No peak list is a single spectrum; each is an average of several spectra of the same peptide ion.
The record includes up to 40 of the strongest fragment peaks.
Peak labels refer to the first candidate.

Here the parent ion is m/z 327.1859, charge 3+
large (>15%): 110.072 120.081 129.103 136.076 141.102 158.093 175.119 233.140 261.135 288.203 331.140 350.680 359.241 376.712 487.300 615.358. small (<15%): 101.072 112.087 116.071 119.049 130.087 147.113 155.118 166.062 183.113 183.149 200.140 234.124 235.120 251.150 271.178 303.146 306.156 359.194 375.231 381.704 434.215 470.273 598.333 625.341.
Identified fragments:
y1 +R 175.12
y2 +L 288.20
y3 +A 359.24
y4 +Q 487.30
y5 +Q 615.36
y6++ +H 376.71
y1-NH3 158.09
y2-NH3 271.18
y4-NH3 470.27
y5-NH3 598.33
a2 200.14
int. IH 251.15
Imm-Q 101.07
Imm-H 110.07
Imm-R-NH3 112.09
Top hit: NIHQQALR [secure, 99%]
Mods: none | Elemental formula: C41H70N16O12 | Calculated mass: 978.5359 Da | Intensity explained: 54% | Bonds covered: 6 of 7 | Source protein: Dihydroorotase (pyrC, P05020) | Location: 229-236 | Order not shown by the fragments: N1-I2

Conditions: Sample origin: Escherichia coli. Peptides were fragmented with HCD.